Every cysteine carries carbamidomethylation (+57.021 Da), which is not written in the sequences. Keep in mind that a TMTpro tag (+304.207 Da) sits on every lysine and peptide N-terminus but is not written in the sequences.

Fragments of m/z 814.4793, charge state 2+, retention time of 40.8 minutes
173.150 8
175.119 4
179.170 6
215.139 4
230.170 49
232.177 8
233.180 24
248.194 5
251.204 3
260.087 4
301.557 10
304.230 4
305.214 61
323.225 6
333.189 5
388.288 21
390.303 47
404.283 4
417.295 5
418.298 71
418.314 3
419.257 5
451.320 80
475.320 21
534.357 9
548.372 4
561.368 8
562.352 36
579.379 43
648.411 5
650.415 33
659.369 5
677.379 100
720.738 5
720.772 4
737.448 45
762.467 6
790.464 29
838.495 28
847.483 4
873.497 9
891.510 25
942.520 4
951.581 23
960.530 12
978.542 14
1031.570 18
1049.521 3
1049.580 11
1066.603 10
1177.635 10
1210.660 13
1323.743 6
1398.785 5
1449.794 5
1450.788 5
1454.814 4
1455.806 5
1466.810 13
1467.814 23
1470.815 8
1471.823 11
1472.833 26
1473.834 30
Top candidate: LGSDLTSAQK
P(correct): 99%
Other contenders: none found
Mods: only the fixed ones
Molecular formula: C58[13C]14H124N14[15N]4O23
Mass error: +0.2 ppm
From protein: Golgin A3 (Golga3, D3ZLD5)
Location: 977-986
Assignments: {"215.14": "int. LT", "260.09": "int. GSD", "305.21": "tag ion", "390.30": "a1", "418.30": "b1", "451.32": "y1", "475.32": "b2", "534.36": "a3", "561.37": "y2-H2O", "562.35": "b3", "579.38": "y2", "650.42": "y3", "659.37": "b4-H2O", "677.38": "b4", "737.45": "y4", "762.47": "a5", "790.46": "b5", "838.50": "y5", "873.50": "b6-H2O", "891.51": "b6", "951.58": "y6", "960.53": "b7-H2O", "978.54": "b7", "1031.57": "b8-H2O", "1049.58": "b8", "1066.60": "y7", "1177.64": "b9", "1210.66": "y9"}

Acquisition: The sample analysed here came from Rattus norvegicus. Sample details: material: whole brain. The digesting enzyme was trypsin. The measurements used Orbitrap Fusion as the mass spectrometer and HCD for fragmentation.